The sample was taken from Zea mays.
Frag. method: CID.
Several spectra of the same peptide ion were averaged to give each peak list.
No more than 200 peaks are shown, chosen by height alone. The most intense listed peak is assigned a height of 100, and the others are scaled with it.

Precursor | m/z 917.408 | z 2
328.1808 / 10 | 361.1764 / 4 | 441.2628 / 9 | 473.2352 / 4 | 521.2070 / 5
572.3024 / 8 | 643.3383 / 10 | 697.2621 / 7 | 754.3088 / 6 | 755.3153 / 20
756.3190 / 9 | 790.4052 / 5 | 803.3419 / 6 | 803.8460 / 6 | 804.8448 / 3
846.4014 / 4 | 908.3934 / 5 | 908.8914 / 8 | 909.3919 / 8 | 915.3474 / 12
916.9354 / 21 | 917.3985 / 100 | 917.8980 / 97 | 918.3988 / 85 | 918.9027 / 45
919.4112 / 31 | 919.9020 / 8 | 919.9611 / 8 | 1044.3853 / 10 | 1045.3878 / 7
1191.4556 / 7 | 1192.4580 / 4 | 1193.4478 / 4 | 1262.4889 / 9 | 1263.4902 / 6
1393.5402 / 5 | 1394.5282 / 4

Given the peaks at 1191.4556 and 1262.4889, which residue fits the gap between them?
The match is alanine (A): gap 71.0333, residue mass 71.0371.

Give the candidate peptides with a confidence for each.
EVVLMAFEC[+57.0215]PHC[+57.0215]GER
Estimated confidence: 99%
Other candidates: none

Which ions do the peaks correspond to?
361.1764 y3+
521.2070 y4+
755.3153 y6+
915.3474 y7+
1044.3853 y8+
1191.4556 y9+
1262.4889 y10+
1393.5402 y11+
697.2621 y11++
803.3419 y13++
328.1808 b3+
441.2628 b4+
572.3024 b5+
643.3383 b6+
790.4052 b7+
908.3934 precursor-H2O++
908.8914 precursor-NH3++
917.3985 precursor++
756.3190 y6+ isotope
803.8460 y13++ isotope
909.3919 precursor-NH3++ isotope
917.8980 precursor++ isotope
918.3988 precursor++ 2nd isotope
918.9027 precursor++ 3rd isotope
1045.3878 y8+ isotope
1192.4580 y9+ isotope
1193.4478 y9+ 2nd isotope
1263.4902 y10+ isotope
1394.5282 y11+ isotope